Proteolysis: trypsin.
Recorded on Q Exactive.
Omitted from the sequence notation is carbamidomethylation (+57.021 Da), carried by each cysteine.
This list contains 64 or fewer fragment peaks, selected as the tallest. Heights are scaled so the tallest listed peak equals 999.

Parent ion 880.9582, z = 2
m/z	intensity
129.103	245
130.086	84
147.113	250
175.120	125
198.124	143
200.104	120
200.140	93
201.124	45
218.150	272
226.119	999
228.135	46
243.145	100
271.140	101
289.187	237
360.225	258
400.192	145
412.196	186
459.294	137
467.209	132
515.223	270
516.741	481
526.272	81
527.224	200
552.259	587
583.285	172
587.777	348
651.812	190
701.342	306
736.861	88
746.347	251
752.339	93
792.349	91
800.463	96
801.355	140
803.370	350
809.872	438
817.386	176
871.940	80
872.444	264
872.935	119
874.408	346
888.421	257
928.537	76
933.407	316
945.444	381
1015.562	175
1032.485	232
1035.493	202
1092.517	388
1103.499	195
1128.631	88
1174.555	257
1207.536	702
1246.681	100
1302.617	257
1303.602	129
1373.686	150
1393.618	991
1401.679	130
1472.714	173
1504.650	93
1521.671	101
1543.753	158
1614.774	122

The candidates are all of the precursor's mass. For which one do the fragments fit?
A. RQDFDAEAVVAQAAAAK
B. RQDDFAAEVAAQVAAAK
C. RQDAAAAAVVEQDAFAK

RQDDFAAEVAAQVAAAK, choice B. Compare the matched b and y ions: 15 for A, 23 for B and 5 for C.

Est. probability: 99%
Marked peaks:
b10^2 552.259
b9^2 516.741
b11^2 587.777
b8 933.407
b13^2 701.342
y2 218.150
b4 515.223
prec-NH3^2 872.444
y4 360.225
b11 1174.555
b12 1302.617
y1 147.113
y1-H2O 129.103
y3 289.187
b9 1032.485
b12^2 651.812
b14 1472.714
b15 1543.753
a13 1373.686
b3 400.192
y5 459.294
b8^2 467.209
b13 1401.679
b16 1614.774
int(AQ) 200.104
int(AAQ) 271.140
y13 1246.681
y2-H2O 200.140
b14^2 736.861
y1-NH3 130.086
prec-H2O^2 871.940
int(QV) 228.135
y2-NH3 201.124